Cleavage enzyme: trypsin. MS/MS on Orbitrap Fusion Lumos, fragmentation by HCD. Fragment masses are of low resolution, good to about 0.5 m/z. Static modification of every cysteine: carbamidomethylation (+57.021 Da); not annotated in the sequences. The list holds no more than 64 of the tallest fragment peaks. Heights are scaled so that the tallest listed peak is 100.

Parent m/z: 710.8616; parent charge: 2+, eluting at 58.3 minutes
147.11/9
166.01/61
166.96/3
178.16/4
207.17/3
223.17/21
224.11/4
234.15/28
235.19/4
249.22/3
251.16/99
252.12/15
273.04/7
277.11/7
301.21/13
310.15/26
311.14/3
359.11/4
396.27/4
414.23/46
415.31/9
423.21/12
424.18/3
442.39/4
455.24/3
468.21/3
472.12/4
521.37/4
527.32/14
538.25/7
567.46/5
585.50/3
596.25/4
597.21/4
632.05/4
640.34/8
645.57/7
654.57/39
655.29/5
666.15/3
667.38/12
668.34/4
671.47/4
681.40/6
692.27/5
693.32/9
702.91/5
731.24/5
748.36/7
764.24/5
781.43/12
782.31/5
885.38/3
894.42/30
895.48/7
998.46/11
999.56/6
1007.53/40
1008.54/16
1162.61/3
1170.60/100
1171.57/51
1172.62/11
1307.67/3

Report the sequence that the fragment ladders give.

Converting the precursor at m/z 710.8616 (2+) to neutral mass gives 1419.709 Da.

Reading from the C-terminal end, the y series starts at water plus a proton (19.018):
y1 147.11: +128.09 = K/Q
y2 310.15: +163.04 = tentatively Y
y3 423.21: +113.06 = L/I
y4 538.25: +115.04 = D
y5 667.38: +129.13 = E
y6 781.43: +114.05 = N
y7 894.42: +112.99 = L/I
y8 1007.53: +113.11 = L/I
y9 1170.60: +163.07 = Y
y10 1307.67: +137.07 = H
What remains between the final y ion and the whole peptide (MH+)? 113.05 = L/I

The b series is read from the N-terminus and starts from a proton (1.007):
b2 251.16: +250.15 = perhaps H + L/I, or S + Y (order unknown)
b3 414.23: +163.07 = Y
b4 527.32: +113.09 = L/I
b5 640.34: +113.02 = L/I
b? 998.46: +358.12 = an unresolved gap
From the final b ion to the whole peptide (MH+ minus water): 404.25 = an unresolved gap

Result: LHYLLNEDL<gap 163.04>(K/Q), incomplete where a mass is shown. L = Leu or Ile.

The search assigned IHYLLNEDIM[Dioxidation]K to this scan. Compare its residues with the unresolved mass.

The gap of 163.04 is M[Dioxidation], calculated 163.030.
Whole peptide: calculated 1419.707 Da, measured 1419.709.

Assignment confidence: probable, 90%
Assigned peaks:
y1: 147.11
y2: 310.15
y3: 423.21
y4: 538.25
y5: 667.38
y6: 781.43
y7: 894.42
y8: 1007.53
y9: 1170.60
y10: 1307.67
y10 2+: 654.57
b2: 251.16
b3: 414.23
b4: 527.32
b5: 640.34
b8: 998.46
y6-NH3: 764.24
b2-NH3: 234.15
b3-H2O: 396.27
a2: 223.17
b3 isotope: 415.31
y3 isotope: 424.18
y5 isotope: 668.34
y6 isotope: 782.31
y7 isotope: 895.48
b8 isotope: 999.56
y8 isotope: 1008.54
y9 isotope: 1171.57